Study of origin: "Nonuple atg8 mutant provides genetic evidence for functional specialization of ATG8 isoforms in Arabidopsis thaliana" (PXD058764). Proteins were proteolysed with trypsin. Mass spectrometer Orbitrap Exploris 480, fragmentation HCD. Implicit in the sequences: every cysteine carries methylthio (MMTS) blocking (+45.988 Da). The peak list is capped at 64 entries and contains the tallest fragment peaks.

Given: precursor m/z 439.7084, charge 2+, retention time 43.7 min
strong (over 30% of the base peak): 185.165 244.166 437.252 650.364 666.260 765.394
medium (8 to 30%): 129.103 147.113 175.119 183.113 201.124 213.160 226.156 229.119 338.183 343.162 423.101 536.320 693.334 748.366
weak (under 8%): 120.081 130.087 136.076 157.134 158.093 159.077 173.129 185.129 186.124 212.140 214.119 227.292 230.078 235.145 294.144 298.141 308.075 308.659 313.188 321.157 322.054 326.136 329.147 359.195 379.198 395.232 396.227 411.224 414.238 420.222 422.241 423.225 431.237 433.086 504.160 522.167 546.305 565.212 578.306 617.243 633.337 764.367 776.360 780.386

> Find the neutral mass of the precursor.
With 1.00728 as the proton mass, (m/z − 1.00728) × 2 = 877.402 Da.

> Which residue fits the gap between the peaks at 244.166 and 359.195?
The observed gap, 115.029, agrees with the residue mass of aspartate (D), 115.027.

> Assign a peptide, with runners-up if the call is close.
IVTGCDPK, probability 98%

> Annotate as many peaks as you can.
y1-18 = 129.103 | y1-17 = 130.087 | y1 = 147.113 | a2 = 185.165 | b2 = 213.160 | y2-18 = 226.156 | y2 = 244.166 | internal TGC = 308.075 | internal GCD = 322.054 | y3 = 359.195 | internal TGCD = 423.101 | y5 = 565.212 | b6-18 = 617.243 | y6 = 666.260